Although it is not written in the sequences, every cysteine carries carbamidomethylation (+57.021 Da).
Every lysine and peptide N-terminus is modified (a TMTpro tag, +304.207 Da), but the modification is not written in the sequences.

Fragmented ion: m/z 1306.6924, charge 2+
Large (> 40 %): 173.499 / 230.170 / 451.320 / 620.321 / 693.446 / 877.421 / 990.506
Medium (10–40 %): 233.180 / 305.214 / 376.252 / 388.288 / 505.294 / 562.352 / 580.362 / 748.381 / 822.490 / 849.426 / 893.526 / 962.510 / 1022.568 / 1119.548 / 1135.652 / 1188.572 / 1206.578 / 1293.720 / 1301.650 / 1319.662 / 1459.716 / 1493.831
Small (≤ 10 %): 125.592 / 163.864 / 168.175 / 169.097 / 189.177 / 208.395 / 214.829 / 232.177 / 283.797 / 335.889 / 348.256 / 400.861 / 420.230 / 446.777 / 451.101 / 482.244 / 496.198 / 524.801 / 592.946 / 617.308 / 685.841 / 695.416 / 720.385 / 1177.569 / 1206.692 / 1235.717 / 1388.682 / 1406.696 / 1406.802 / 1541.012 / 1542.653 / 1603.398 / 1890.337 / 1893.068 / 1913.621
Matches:
1) AEDQELESLSAIEAELEK [99%]
Modified residues: only the fixed ones
Elemental formula: C100[13C]14H188N22[15N]4O42
Calculated mass: 2611.3726 Da
Error: -0.9 ppm
Protein's organism: Rattus norvegicus
Annotated peaks: {"451.320": "y(1)", "580.362": "y(2)", "693.446": "y(3)", "822.490": "y(4)", "893.526": "y(5)", "1022.568": "y(6)", "1135.652": "y(7)", "1206.692": "y(8)", "1293.720": "y(9)", "1406.802": "y(10)", "1493.831": "y(11)", "376.252": "b(1)", "505.294": "b(2)", "620.321": "b(3)", "748.381": "b(4)", "877.421": "b(5)", "990.506": "b(6)", "1119.548": "b(7)", "1206.578": "b(8)", "1319.662": "b(9)", "1406.696": "b(10)", "562.352": "y(2)-H2O", "1188.572": "b(8)-H2O", "1301.650": "b(9)-H2O", "1388.682": "b(10)-H2O", "1459.716": "b(11)-H2O", "348.256": "a(1)", "720.385": "a(4)", "849.426": "a(5)", "962.510": "a(6)", "305.214": "intact tag"}

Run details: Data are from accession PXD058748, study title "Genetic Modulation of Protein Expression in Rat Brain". Source organism: Rattus norvegicus. Sample conditions: material: whole brain. The proteins underwent trypsin digestion. Which instrument and fragmentation? Orbitrap Fusion and HCD.